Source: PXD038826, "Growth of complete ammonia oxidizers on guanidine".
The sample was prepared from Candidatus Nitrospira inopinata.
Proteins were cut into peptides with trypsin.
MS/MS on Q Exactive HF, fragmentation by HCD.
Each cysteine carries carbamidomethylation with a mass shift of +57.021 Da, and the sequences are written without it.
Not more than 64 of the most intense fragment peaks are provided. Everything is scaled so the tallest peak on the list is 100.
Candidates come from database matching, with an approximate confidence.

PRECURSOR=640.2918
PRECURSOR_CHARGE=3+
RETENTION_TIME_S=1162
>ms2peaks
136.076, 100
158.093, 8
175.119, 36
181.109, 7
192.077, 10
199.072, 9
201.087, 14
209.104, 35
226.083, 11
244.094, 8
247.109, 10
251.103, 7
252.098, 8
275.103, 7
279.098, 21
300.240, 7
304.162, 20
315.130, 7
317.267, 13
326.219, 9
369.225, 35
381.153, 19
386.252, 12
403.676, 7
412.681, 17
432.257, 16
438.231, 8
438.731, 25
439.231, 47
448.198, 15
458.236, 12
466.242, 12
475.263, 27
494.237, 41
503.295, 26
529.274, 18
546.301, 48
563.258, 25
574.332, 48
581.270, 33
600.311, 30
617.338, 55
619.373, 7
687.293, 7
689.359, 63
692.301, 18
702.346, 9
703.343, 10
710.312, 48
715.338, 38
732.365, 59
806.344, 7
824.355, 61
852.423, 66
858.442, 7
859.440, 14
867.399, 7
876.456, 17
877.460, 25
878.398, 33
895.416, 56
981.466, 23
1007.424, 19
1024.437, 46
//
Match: AHGDLSENAEYDAAK(carb)ER (confidence 90%)
Mods: carbamylation on K15 | Elemental formula: C78H119N25O32 | Error: +4.3 ppm | Matched intensity: 60% | Bonds covered: 14 of 16 | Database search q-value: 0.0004 | Order not fixed by the main ion series: A1-H2, G3-D4
Assigned peaks: 136.076 is imm Y, 158.093 is y1-NH3, 175.119 is y1, 181.109 is a2, 201.087 is int AE, 209.104 is b2, 226.083 is int EN-H2O, 244.094 is int EN, 251.103 is int YD-CO, 279.098 is int YD, 304.162 is y2, 315.130 is int ENA, 381.153 is b4, 403.676 is b8-H2O++, 412.681 is b8++, 448.198 is b9++, 458.236 is y3-NH3, 466.242 is a5, 475.263 is y3, 494.237 is b5, 529.274 is y4-NH3, 546.301 is y4, 563.258 is b6-H2O, 581.270 is b6, 600.311 is y5-NH3, 617.338 is y5, 692.301 is b7-H2O, 710.312 is b7, 715.338 is y6-NH3, 732.365 is y6, 806.344 is b8-H2O, 824.355 is b8, 878.398 is y7-NH3, 1024.437 is b10